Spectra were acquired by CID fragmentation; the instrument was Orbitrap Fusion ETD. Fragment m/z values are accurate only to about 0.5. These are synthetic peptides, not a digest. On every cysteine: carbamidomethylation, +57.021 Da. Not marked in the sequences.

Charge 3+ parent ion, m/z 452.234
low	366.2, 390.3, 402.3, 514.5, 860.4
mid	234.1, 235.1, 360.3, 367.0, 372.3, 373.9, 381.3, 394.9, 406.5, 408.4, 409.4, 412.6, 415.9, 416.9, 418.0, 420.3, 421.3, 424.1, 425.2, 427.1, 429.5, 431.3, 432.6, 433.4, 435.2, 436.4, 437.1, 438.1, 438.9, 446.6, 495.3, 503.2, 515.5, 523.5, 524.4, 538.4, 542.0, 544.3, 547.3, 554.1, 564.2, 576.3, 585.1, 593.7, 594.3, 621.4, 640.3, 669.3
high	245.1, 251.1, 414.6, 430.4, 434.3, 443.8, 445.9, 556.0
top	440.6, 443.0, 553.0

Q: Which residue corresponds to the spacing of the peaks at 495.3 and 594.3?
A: Gap of 99.0 observed, consistent with residue mass 99.1 for valine (V).

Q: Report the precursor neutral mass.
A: The calculation (m/z − 1.00728) × 3 returns 1353.680 Da.

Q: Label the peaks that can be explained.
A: 245.1 -> y2 +PE; 495.3 -> y4 +LH; 594.3 -> y5 +V; 366.2 -> y6^2+ +H; 524.4 -> y10^2+; 553.0 -> y11^2+ +G; 621.4 -> y12^2+ +H; 414.6 -> y12^3+; 251.1 -> b2 +LH; 381.3 -> b8^2+; 860.4 -> b9 +V; 556.0 -> b11^2+ +LH; 576.3 -> y5-H2O; 436.4 -> y8-H2O^2+; 446.6 -> p-H2O^3+

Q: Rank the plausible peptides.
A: LHGSAASHVLHPE [99%]

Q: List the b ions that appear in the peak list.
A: b2, b8, b9 and b11.

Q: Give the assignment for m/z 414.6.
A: m/z 414.6 = y12^3+; the last 12 residues (HGSAASHVLHPE), charge 3+.

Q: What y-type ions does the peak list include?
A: y2, y4, y5, y6, y10, y11 and y12.